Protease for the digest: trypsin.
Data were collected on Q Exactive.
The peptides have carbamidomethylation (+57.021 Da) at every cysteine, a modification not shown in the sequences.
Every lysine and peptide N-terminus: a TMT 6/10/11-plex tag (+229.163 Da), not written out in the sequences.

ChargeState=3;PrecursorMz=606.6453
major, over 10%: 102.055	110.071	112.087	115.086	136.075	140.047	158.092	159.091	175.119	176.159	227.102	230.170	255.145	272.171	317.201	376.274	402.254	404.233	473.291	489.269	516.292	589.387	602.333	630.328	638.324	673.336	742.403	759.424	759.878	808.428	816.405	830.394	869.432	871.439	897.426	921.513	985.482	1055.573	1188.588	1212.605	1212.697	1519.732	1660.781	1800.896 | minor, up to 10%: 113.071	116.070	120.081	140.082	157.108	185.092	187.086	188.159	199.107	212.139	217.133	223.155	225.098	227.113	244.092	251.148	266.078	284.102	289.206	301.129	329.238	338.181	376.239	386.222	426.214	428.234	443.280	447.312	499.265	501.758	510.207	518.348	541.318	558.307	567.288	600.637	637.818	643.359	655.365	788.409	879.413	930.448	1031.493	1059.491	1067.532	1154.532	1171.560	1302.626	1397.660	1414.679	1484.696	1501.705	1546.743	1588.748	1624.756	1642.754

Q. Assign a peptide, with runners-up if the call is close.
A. SSPEWNESRPFPR
Probability: 99%

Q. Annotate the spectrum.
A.
102.06  imm E
112.09  imm R-NH3
120.08  imm F
157.11  y1-H2O
158.09  y1-NH3
159.09  imm W
175.12  y1
185.09  int. SP
199.11  int. PE-CO
227.10  int. PE
230.17  tag ion
244.09  int. NE
255.15  y2-NH3
272.17  y2
289.21  a1
301.13  int. WN
317.20  b1
376.24  a2
386.22  b2-H2O
404.23  b2
473.29  a3
499.27  y4-NH3
501.76  y8++
516.29  y4
600.64  prec-H2O+++
602.33  a4
630.33  b4
655.37  y5-NH3
742.40  y6-NH3
759.42  y6
788.41  a5
816.41  b5
871.44  y7-NH3
930.45  b6
985.48  y8-NH3
1031.49  a7
1059.49  b7
1171.56  y9-NH3
1188.59  y9
1302.63  b9
1397.66  y11-NH3
1414.68  y11
1484.70  y12-NH3
1501.71  y12
1546.74  b11

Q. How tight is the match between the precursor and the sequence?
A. The m/z calculates to 606.6426, so the error is +4.5 ppm.

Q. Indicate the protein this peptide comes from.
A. MIF4G domain-containing protein (NEMVEDRAFT_v1g88040, A7RNS0), residues 803 to 815.

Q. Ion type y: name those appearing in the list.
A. y1, y2, y4, y6, y8, y9, y11 and y12.

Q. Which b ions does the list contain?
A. b1, b2, b4, b5, b6, b7, b9 and b11.